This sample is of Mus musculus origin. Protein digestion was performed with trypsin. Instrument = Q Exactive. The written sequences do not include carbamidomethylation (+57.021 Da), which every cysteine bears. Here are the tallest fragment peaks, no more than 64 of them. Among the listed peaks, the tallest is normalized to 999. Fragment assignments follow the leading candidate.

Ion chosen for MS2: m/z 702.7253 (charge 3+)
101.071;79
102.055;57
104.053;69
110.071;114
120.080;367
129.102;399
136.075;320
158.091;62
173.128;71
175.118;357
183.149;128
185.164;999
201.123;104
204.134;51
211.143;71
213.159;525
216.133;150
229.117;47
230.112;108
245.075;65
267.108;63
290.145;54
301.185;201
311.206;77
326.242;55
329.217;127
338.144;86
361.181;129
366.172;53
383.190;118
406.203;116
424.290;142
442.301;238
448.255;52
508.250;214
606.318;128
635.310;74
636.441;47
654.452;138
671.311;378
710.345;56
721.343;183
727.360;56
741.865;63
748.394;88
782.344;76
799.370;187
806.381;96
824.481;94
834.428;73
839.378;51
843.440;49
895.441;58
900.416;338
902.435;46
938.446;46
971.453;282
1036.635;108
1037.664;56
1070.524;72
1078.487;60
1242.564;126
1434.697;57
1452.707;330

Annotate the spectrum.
{"y1": 175.118, "y2": 290.145, "y3": 361.181, "y4": 508.250, "y5": 671.311, "y6": 799.370, "y7": 900.416, "y8": 971.453, "y9": 1070.524, "y11": 1242.564, "y13": 1452.707, "b2": 213.159, "b3": 326.242, "b6": 654.452, "b10": 1036.635, "y1-NH3": 158.091, "y6-NH3": 782.344, "y13-H2O": 1434.697, "b6-H2O": 636.441, "a2": 185.164, "LS-CO internal": 173.128, "LP-CO internal": 183.149, "LS internal": 201.123, "LP internal": 211.143, "SK internal": 216.133, "TQ internal": 230.112, "LSK-H2O internal": 311.206, "LSK internal": 329.217, "PIGD internal": 383.190, "ILSK internal": 442.301, "imm Q": 101.071, "imm F": 120.080, "imm Y": 136.075}

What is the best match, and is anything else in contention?
1. VILSKLPIGDVATQYFADR | 99%
Probably co-isolated: VEHINLHPELDGQEYVVEFDFPGK (4+, m/z 703.60): y2 204.134, b2 229.117, y3 301.185, b3 366.172, y4 448.255, y6 710.345, b7 843.440